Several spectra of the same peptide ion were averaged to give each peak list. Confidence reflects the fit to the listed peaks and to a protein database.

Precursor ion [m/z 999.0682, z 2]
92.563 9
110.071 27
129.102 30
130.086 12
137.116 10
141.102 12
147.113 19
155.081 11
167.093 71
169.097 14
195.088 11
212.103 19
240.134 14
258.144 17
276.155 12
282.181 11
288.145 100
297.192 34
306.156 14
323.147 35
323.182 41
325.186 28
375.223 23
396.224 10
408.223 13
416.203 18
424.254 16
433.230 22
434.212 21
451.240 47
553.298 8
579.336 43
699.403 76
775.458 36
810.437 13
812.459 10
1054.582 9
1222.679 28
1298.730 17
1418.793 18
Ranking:
#1 KH(cam)QKPVPALNQPGGIVEK | 0.65
#2 K(cam)HQKPVPALNQPGGIVEK | 0.20
#3 (cam)-KHQKPVPALNQPGGIVEK | 0.10
Protein: Large ribosomal subunit protein uL24 (rplX, P60624)
Protein positions: 44-61
Fragment annotation (best match):
92.563 9 n/a
110.071 27 imm H
129.102 30 y1-H2O
130.086 12 y1-NH3
137.116 10 n/a
141.102 12 int. PA-CO
147.113 19 y1
155.081 11 int. PG
167.093 71 n/a
169.097 14 int. PA
195.088 11 n/a
212.103 19 int. PGG
240.134 14 n/a
258.144 17 y2-H2O
276.155 12 y2
282.181 11 int. PAL
288.145 100 n/a
297.192 34 n/a
306.156 14 b2-NH3
323.147 35 int. H(cam)Q
323.182 41 b2
325.186 28 int. PGGI
375.223 23 y3
396.224 10 int. PALN
408.223 13 n/a
416.203 18 n/a
424.254 16 int. PGGIV
433.230 22 b3-H2O
434.212 21 b3-NH3
451.240 47 b3
553.298 8 int. PGGIVE
579.336 43 b4
699.403 76 y7
775.458 36 b6
810.437 13 y8-NH3
812.459 10 n/a
1054.582 9 y10
1222.679 28 y12
1298.730 17 b11
1418.793 18 y14

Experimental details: The specimen is from Escherichia coli. Note that fragmentation was by HCD.